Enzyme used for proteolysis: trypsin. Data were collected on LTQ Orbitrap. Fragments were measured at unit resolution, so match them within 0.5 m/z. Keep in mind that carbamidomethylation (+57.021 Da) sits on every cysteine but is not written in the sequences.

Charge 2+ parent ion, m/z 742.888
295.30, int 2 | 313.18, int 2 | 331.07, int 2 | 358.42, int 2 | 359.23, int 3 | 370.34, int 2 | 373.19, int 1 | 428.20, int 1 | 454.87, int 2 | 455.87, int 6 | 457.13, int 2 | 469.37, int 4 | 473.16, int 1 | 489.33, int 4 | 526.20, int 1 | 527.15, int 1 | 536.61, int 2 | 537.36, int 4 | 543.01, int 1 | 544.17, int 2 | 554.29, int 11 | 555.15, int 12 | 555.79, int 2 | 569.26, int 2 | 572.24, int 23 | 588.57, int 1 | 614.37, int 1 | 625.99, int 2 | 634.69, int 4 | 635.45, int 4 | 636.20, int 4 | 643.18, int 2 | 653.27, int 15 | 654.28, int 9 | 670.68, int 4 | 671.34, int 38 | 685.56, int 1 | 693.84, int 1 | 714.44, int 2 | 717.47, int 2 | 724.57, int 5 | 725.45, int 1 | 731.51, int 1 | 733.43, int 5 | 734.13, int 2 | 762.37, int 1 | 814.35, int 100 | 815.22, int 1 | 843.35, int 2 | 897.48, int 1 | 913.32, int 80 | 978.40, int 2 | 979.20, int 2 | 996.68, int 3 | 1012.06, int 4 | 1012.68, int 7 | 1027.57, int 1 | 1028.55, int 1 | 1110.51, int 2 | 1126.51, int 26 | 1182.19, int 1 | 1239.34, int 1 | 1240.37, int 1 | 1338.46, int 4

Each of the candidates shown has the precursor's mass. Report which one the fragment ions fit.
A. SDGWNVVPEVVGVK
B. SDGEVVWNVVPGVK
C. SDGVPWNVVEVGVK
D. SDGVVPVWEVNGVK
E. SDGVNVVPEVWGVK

Answer: E (SDGVNVVPEVWGVK). Matched b and y ion counts: 3 for A, 3 for B, 7 for C, 8 for D and 17 for E.

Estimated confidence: 99%
Explained peaks:
331.07 → a(4)
359.23 → b(4)
489.33 → y(4)
544.17 → a(6)
554.29 → b(6)-H2O
555.15 → b(6)-NH3
572.24 → b(6)
653.27 → b(7)-H2O
671.34 → b(7)
814.35 → y(7)
815.22 → y(7) isotope
913.32 → y(8)
996.68 → b(10)
1012.68 → y(9)
1126.51 → y(10)
1338.46 → b(13)